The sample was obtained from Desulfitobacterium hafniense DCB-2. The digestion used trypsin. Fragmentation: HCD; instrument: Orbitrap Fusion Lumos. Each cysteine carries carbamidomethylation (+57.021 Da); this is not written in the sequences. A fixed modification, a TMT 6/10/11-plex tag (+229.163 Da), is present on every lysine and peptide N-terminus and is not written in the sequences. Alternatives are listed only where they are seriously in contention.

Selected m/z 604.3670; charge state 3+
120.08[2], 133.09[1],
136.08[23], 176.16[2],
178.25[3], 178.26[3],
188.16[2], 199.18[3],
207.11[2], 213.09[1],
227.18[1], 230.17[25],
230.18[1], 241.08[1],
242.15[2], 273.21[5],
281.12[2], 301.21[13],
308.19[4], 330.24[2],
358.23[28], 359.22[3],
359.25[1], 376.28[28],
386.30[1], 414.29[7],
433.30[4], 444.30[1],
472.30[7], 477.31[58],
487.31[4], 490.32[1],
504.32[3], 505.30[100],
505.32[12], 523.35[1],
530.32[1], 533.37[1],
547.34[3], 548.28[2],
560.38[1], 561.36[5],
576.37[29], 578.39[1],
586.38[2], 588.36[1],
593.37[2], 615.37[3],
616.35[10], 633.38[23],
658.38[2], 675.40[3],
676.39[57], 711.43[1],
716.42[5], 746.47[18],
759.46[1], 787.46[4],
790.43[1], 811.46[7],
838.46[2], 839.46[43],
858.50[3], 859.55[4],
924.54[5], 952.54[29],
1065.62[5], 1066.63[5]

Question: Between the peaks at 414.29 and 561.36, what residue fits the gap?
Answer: The gap amounts to 147.07; the matching residue is phenylalanine (F) at residue mass 147.07.

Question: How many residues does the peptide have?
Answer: It has 11 residues.

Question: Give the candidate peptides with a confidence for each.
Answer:
1. ALFDYLILQEK (99%)

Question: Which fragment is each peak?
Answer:
y_1+ +K	376.28
y_2+ +E	505.32
y_3+ +Q	633.38
y_4+ +L	746.47
y_5+ +I	859.55
b_1+ +A	301.21
b_2+ +L	414.29
b_3+ +F	561.36
b_4+ +D	676.39
b_5+ +Y	839.46
b_6+ +L	952.54
b_7+ +I	1065.62
y_1-NH3+	359.25
y_2-H2O+	487.31
y_3-H2O+	615.37
y_3-NH3+	616.35
y_3-H2O++	308.19
b_4-H2O+	658.38
a_1+	273.21
a_2+	386.30
a_3+	533.37
a_5+	811.46
a_6+	924.54
internal-LI-CO	199.18
internal-LI	227.18
internal-LQ	242.15
imm F	120.08
imm Y	136.08
cleaved tag	230.17
b_7+ isotope	1066.63